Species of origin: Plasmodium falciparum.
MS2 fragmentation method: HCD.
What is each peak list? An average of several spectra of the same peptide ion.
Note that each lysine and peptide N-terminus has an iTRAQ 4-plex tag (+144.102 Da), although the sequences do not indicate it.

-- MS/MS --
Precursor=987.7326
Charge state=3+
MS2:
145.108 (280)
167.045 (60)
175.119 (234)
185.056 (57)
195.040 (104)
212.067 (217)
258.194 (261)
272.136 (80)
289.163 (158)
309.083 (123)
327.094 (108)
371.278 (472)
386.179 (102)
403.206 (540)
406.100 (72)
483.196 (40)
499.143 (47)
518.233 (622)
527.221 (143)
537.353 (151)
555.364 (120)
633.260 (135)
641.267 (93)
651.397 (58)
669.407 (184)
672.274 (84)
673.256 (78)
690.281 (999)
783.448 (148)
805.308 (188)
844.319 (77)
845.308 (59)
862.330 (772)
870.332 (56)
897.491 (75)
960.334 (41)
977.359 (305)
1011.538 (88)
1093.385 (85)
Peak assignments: 175.119 -> y1 +R, 289.163 -> y2 +N, 403.206 -> y3 +N, 518.233 -> y4 +D, 633.260 -> y5 +D, 690.281 -> y6 +G, 805.308 -> y7 +D, 862.330 -> y8 +G, 977.359 -> y9 +D, 258.194 -> b1 +L, 371.278 -> b2 +L, 555.364 -> b4 +PS, 669.407 -> b5 +N, 783.448 -> b6 +N, 897.491 -> b7 +N, 1011.538 -> b8 +N, 272.136 -> y2-NH3, 386.179 -> y3-NH3, 672.274 -> y6-H2O, 673.256 -> y6-NH3, 844.319 -> y8-H2O, 845.308 -> y8-NH3, 960.334 -> y9-NH3, 537.353 -> b4-H2O, 651.397 -> b5-H2O, 527.221 -> int(PSNNN), 641.267 -> int(PSNNNN), 145.108 -> whole tag
Top candidate: LLPSNNNNNDGDDNNNDDGDGDDNNR
Chance of being right: 0.99
Other candidates: n/a
PTMs: only the fixed ones; Share of listed intensity explained: 87%; Order taken from the database: P3-S4, N9-D17